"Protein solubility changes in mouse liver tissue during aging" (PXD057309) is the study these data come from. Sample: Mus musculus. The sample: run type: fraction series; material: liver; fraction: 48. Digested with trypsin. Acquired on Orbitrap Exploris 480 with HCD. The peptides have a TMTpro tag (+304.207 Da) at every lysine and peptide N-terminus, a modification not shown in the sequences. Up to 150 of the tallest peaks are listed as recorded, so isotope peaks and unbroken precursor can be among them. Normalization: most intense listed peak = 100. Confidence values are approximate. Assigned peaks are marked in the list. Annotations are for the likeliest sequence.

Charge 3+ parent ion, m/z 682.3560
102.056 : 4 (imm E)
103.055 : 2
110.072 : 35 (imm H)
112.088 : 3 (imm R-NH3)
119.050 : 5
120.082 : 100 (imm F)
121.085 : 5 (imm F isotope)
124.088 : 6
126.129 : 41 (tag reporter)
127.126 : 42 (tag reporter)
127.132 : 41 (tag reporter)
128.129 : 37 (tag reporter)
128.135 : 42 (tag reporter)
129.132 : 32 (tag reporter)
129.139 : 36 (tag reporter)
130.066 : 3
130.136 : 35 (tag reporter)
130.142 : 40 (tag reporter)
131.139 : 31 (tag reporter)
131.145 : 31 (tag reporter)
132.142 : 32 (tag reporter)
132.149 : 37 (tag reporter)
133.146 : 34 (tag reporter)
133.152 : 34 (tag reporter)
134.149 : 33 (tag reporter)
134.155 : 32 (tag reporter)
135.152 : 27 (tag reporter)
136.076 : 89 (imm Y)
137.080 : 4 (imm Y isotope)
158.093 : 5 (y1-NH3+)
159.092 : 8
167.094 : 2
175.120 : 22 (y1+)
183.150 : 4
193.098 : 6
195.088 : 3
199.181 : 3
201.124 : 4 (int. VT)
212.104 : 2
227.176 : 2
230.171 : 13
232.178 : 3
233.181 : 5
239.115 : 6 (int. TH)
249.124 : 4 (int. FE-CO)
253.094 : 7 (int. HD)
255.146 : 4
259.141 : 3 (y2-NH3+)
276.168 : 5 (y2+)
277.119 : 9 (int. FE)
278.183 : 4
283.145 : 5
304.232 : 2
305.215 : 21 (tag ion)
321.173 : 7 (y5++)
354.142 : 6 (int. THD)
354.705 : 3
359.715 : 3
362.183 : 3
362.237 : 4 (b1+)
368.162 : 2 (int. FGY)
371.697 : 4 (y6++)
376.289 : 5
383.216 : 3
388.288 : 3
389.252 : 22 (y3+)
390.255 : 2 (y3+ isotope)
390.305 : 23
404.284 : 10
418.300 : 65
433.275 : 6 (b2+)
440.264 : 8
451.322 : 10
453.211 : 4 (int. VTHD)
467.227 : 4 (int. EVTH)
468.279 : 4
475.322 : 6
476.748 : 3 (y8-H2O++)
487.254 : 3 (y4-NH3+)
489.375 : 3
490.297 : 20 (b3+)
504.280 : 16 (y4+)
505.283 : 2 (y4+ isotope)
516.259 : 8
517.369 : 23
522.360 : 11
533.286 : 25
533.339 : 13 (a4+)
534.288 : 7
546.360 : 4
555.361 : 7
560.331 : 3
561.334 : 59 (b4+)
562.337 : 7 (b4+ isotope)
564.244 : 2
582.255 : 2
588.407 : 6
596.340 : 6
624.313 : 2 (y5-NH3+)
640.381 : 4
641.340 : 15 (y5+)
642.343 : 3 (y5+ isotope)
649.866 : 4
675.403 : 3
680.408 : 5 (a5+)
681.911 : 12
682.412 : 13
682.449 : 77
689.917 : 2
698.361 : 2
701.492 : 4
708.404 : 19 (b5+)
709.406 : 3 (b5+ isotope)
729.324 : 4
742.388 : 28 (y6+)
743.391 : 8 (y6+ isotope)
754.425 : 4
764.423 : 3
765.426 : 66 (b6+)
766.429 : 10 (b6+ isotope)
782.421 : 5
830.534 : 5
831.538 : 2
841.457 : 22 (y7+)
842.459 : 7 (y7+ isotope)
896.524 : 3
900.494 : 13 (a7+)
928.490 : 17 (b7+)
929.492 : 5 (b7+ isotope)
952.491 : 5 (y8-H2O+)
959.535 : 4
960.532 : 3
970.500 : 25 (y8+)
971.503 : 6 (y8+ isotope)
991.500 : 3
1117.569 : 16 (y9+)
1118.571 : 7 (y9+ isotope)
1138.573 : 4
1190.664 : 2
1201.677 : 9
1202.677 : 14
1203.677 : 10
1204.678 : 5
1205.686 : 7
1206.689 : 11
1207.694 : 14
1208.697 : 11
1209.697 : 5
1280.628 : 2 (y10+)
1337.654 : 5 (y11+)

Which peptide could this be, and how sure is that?
GAGAFGYFEVTHDITR
Confidence: secure
Looks chimeric with: VAIIEPGGFR, 2+, precursor 681.91. Ions: b2+ 475.322, y5+ 533.286, b3+ 588.407, b4+ 701.492, b5+ 830.534, y9+ 959.535